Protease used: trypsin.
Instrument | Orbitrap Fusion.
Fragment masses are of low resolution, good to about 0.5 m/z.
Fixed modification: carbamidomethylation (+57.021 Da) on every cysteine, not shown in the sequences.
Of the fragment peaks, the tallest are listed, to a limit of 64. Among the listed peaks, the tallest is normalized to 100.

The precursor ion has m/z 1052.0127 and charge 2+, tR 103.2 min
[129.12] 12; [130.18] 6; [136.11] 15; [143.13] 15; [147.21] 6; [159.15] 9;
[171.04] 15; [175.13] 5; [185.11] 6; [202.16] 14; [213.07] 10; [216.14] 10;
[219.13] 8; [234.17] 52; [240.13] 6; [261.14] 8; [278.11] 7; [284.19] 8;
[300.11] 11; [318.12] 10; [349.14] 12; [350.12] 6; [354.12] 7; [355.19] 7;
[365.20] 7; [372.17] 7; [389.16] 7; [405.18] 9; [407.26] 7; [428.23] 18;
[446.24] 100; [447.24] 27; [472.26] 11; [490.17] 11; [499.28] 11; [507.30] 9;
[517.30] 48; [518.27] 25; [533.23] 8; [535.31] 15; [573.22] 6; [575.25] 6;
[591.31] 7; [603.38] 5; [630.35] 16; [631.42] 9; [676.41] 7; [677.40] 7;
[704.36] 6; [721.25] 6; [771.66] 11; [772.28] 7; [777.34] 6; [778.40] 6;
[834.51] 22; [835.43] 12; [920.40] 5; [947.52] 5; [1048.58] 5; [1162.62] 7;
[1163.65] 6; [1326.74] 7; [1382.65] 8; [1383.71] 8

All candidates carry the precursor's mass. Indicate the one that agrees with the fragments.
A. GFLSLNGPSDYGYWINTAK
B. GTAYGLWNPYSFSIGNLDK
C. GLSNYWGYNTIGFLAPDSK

Select C (GLSNYWGYNTIGFLAPDSK).

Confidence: 99%
Fragment annotation: {"129.12": "y1-H2O", "136.11": "imm(Y)", "143.13": "a2", "147.21": "y1", "159.15": "imm(W)", "171.04": "b2", "216.14": "y2-H2O", "234.17": "y2", "240.13": "b3-H2O", "349.14": "y3", "354.12": "b4-H2O", "372.17": "b4", "428.23": "y4-H2O", "446.24": "y4", "447.24": "y4 M+1", "499.28": "y5-H2O", "507.30": "a5", "517.30": "y5", "535.31": "b5", "630.35": "y6", "704.36": "b6-NH3", "721.25": "b6", "777.34": "y7", "778.40": "b7", "834.51": "y8", "835.43": "y8 M+1", "947.52": "y9", "1048.58": "y10", "1162.62": "y11", "1163.65": "y11 M+1", "1326.74": "b12", "1382.65": "y13", "1383.71": "y13 M+1"}